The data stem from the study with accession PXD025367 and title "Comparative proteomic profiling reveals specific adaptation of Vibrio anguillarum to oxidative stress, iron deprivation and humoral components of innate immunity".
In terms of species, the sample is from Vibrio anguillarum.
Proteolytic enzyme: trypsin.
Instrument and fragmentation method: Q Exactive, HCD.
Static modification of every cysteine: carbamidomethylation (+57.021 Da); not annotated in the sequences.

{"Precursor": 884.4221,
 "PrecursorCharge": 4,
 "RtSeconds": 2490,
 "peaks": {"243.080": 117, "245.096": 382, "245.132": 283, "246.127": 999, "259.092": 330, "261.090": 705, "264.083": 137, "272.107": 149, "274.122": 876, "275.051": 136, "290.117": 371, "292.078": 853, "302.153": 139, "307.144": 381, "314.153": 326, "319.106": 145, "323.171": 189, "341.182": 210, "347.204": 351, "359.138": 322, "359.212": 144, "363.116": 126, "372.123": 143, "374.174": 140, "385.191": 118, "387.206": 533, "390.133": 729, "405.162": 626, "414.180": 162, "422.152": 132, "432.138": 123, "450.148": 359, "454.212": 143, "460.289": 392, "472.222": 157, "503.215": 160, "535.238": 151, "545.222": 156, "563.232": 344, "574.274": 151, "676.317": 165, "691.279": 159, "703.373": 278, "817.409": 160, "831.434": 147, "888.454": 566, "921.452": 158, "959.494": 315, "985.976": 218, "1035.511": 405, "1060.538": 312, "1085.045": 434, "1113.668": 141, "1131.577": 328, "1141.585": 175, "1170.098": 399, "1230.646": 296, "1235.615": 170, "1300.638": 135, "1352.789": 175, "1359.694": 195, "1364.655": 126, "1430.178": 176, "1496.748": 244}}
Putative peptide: SAMCLIMEEMGLVVEAHHHEVATAGQNEIATR
Chance of being right: 0.99
Elemental formula: C147H240N44O49S4; Calculated mass: 3533.6524 Da; Mass error: +2.0 ppm; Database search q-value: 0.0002
Identified fragments: 246.127 int(CL-CO); 274.122 int(CL); 292.078 int(MC); 390.133 int(MEE); 261.090 int(ME); 405.162 int(MCL); 888.454 y8; 387.206 int(CLI); 1085.045 y20^2; 1035.511 y19^2; 1170.098 y22^2; 460.289 y4; 290.117 b3; 450.148 b4; 347.204 y3; 563.232 b5; 259.092 int(EE); 1131.577 y11; 959.494 y9; 1060.538 y10; 1230.646 y12; 245.132 int(IM); 703.373 y6; 1496.748 y14; 985.976 y18^2; 1359.694 y13; 1430.178 y26^2; 1141.585 y21^2; 1235.615 y23^2; 676.317 b6; 503.215 int(IMEE); 817.409 y15^2; 921.452 y17^2; 545.222 b5-H2O; 535.238 a5; 272.107 b3-H2O; 831.434 y7; 372.123 int(MEE-H2O); 374.174 int(IME); 302.153 int(MGL); 264.083 int(MC-CO); 422.152 a4; 1364.655 y25^2; 363.116 int(AMC); 432.138 b4-H2O; 243.080 int(ME-H2O)